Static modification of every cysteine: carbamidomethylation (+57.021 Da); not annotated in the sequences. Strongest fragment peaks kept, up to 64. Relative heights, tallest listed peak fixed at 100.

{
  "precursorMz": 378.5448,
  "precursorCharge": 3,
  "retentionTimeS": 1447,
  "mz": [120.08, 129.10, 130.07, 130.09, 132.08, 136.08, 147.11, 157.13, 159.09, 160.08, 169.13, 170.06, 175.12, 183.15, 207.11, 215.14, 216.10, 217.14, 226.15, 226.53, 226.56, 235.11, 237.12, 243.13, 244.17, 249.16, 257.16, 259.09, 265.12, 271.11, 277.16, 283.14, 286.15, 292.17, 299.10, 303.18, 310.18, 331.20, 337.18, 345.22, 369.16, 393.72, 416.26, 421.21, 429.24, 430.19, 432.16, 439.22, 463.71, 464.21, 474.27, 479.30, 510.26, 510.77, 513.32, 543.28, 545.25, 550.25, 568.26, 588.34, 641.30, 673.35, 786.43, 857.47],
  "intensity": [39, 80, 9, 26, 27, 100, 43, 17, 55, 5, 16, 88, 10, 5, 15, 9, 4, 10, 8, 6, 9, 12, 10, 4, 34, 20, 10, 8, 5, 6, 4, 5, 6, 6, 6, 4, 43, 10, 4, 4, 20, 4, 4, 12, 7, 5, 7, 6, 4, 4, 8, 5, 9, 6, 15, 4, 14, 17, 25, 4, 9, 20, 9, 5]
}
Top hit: IYAIKDGEPK
Match confidence: 50%
Other possibilities: IYALKDGEPK, probability 50%
Neutral mass: 1132.613 Da
What each peak is (top candidate):
mz,ion
129.10,y1-18
130.09,y1-17
136.08,imm Y
147.11,y1
226.15,y2-18
244.17,y2
249.16,a2
277.16,b2
337.18,y6^2
393.72,y7^2
429.24,y8^2
430.19,int KDGE
510.77,y9^2
545.25,y5
673.35,y6
786.43,y7
857.47,y8

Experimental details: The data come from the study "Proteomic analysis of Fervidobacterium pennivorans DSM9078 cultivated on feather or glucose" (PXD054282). The sample was taken from Fervidobacterium pennivorans DSM 9078. The digesting enzyme was trypsin. Recorded on Orbitrap Exploris 480.